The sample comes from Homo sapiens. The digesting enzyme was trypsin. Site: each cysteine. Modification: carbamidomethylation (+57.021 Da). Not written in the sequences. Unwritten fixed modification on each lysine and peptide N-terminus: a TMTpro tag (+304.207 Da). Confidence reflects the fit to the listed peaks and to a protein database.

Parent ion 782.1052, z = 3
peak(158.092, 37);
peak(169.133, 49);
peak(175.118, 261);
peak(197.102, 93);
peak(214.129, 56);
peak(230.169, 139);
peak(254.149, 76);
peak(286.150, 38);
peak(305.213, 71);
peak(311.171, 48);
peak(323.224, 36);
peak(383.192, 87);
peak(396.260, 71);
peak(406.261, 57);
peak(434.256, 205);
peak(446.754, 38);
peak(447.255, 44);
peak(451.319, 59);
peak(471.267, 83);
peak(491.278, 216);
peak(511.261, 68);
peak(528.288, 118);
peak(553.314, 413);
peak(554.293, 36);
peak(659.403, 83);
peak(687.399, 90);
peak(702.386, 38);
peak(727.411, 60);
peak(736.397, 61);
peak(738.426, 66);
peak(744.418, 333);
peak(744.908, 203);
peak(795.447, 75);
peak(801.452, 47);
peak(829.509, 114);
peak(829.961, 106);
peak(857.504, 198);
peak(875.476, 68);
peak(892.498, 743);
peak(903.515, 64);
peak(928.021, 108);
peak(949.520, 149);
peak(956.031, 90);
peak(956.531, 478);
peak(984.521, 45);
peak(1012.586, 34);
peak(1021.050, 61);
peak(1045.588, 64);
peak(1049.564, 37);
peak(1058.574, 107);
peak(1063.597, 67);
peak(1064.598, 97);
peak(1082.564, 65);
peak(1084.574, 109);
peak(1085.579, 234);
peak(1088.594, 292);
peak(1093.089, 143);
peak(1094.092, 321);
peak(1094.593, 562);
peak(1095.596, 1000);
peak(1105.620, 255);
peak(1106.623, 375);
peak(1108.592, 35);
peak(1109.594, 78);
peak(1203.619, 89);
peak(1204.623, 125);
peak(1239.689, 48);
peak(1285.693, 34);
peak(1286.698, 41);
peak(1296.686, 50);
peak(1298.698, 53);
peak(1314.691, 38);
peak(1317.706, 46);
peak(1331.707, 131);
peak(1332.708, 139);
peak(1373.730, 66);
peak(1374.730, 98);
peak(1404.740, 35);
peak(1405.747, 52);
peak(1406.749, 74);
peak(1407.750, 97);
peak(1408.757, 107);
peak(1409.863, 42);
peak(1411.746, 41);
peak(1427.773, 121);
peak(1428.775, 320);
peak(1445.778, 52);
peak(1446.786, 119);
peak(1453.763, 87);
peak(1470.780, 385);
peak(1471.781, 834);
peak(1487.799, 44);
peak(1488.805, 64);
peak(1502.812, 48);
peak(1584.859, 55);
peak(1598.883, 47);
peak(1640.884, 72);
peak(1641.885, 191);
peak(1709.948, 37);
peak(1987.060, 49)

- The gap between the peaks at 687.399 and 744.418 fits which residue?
  The observed gap, 57.019, agrees with the residue mass of glycine (G), 57.021.

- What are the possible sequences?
    EGPVGLPGIDGRPGPIGPAGAR: high, 99%

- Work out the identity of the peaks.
  175.12 y_1, 471.27 y_5, 528.29 y_6, 738.43 y_8, 795.45 y_9, 892.50 y_10, 446.75 y_10(2+), 1105.62 y_12, 553.31 y_12(2+), 1487.80 y_16, 956.03 y_21(2+), 434.26 b_1, 491.28 b_2, 687.40 b_4, 744.42 b_5, 857.50 b_6, 1239.69 b_10, 158.09 y_1-17, 286.15 y_3-17, 511.26 y_6-17, 875.48 y_10-17, 1088.59 y_12-17, 1203.62 y_13-17, 1373.73 y_15-17, 1470.78 y_16-17, 1640.88 y_18-17, 406.26 a_1, 659.40 a_4, 829.51 a_6, 254.15 GPV internal, 311.17 GPVG internal, 383.19 PGID internal, 305.21 tag ion, 1204.62 y_13-17 13C, 1374.73 y_15-17 13C, 1488.81 y_16 13C

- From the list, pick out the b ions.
  b1, b2, b4, b5, b6 and b10.

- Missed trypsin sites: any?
  Missed cleavages: none.

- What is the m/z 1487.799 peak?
  That's y_16 at m/z 1487.799, in other words the last 16 residues (PGIDGRPGPIGPAGAR), charge 1+.

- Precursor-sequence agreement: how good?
  The m/z should be 782.1067 in theory, so the error is -2.0 ppm.